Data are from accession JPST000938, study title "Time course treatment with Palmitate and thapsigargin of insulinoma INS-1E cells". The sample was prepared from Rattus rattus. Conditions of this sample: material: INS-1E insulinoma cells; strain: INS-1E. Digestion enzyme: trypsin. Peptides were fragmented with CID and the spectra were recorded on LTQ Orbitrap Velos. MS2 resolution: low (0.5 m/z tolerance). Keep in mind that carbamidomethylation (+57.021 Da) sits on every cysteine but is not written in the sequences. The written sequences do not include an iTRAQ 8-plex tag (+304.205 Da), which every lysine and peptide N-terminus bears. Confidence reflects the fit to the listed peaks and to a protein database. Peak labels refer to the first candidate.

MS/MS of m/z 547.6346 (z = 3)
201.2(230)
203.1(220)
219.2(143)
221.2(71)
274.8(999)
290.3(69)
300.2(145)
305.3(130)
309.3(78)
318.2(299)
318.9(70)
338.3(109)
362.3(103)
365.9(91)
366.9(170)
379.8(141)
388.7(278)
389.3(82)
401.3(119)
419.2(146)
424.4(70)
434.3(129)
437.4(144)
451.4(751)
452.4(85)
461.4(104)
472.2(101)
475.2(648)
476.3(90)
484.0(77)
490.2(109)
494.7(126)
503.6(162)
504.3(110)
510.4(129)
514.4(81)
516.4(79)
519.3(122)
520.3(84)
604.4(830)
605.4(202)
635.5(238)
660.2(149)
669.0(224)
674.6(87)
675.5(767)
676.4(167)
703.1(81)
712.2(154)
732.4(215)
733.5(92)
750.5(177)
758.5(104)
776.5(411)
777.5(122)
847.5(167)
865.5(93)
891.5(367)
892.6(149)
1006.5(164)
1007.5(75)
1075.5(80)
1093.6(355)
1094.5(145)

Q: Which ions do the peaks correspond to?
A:
451.4  y1 +K
274.8  y2++ +P
635.5  y3 +S
318.2  y3++
750.5  y4 +D
865.5  y5 +D
484.0  y6++ +T
519.3  y7++ +A
362.3  b1 +G
604.4  b3 +LE
675.5  b4 +A
776.5  b5 +T
891.5  b6 +D
1006.5  b7 +D
1093.6  b8 +S
434.3  y1-NH3
309.3  y3-H2O++
732.4  y4-H2O
847.5  y5-H2O
424.4  y5-H2O++
379.8  b5-H2O++
437.4  b6-H2O++
1075.5  b8-H2O
452.4  y1 isotope
605.4  b3 isotope
676.4  b4 isotope
777.5  b5 isotope
892.6  b6 isotope
1007.5  b7 isotope
1094.5  b8 isotope

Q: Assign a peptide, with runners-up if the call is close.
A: GLEATDDSPK, probability 99%

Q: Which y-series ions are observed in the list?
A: y1, y2, y3, y4, y5, y6 and y7.

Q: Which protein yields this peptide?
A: Alanine--tRNA ligase, cytoplasmic (Aars1, P50475, Rattus norvegicus), residues 477 to 486.

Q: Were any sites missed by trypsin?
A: No, none.